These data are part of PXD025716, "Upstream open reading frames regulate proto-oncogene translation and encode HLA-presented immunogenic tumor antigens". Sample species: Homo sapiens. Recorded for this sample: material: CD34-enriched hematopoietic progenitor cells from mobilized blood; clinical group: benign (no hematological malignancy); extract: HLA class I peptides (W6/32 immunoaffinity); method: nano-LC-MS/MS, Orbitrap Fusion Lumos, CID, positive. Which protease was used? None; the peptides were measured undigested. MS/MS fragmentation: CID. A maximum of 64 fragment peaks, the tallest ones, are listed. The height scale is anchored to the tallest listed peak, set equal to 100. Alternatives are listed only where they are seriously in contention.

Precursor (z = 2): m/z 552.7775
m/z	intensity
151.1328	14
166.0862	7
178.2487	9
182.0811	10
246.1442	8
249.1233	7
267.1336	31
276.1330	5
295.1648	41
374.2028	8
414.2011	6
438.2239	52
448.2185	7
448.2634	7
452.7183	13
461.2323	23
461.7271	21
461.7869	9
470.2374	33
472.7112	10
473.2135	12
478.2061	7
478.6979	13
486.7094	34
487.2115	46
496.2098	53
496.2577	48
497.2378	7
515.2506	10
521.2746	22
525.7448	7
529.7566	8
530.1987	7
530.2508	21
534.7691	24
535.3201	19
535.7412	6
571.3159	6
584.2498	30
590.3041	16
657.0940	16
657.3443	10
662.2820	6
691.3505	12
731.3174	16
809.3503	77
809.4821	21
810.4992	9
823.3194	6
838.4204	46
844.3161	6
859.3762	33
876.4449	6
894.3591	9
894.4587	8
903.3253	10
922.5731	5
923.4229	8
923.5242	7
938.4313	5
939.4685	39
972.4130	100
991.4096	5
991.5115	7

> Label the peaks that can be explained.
{"166.0862": "y1 +F", "267.1336": "y2 +T", "414.2011": "y3 +F", "515.2506": "y4 +T", "590.3041": "b5", "691.3505": "b6 +T", "838.4204": "b7 +F", "939.4685": "b8 +T", "470.2374": "b8^2+", "249.1233": "y2-H2O", "497.2378": "y4-H2O", "438.2239": "y7-H2O^2+", "461.2323": "b8-H2O^2+", "461.7271": "b8-NH3^2+"}

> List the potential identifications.
NPHLQTFTF
Certainty: high, 99%

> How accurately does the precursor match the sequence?
Using the theoretical m/z of 552.7773, one obtains an error of +0.4 ppm.

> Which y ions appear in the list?
y1, y2, y3 and y4.